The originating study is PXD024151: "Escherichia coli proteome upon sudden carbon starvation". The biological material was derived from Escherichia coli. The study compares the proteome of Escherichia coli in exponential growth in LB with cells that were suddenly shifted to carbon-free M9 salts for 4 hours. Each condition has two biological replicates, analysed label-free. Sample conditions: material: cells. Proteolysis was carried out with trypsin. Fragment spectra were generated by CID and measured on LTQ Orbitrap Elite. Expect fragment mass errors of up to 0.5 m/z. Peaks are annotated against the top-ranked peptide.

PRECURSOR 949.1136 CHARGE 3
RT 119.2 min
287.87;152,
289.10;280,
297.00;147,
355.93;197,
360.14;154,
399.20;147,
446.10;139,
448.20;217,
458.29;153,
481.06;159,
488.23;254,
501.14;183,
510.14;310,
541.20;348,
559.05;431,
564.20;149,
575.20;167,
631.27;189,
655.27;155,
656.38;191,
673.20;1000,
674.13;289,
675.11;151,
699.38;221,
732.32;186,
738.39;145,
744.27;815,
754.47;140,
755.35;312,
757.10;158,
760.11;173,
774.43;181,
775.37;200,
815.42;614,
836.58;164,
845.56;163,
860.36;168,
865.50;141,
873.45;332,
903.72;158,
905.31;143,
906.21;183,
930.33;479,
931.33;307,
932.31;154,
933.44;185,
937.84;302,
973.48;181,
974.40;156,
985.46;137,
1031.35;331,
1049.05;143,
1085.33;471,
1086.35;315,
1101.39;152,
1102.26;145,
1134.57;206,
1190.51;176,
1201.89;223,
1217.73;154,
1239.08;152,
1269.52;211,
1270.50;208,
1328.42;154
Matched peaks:
  289.10 y2
  481.06 b4
  488.23 y4
  541.20 y5-H2O
  559.05 y5
  655.27 y6-H2O
  673.20 y6
  674.13 y6+i
  744.27 y7
  815.42 y8
  930.33 y9
  931.33 y9+i
  937.84 y19(2+)
  1031.35 y10
  1085.33 b9
  1086.35 b9+i
Possible peptides:
  YSTEMM[+15.9949]NVISAGLDKSATDAANAAQNR - 0.50
  YSTEM[+15.9949]MNVISAGLDKSATDAANAAQNR - 0.50
Protein match: Outer membrane protein assembly factor BamC (bamC, P0A903) | Position in protein: 197-223 | Observed mass: 2844.319 Da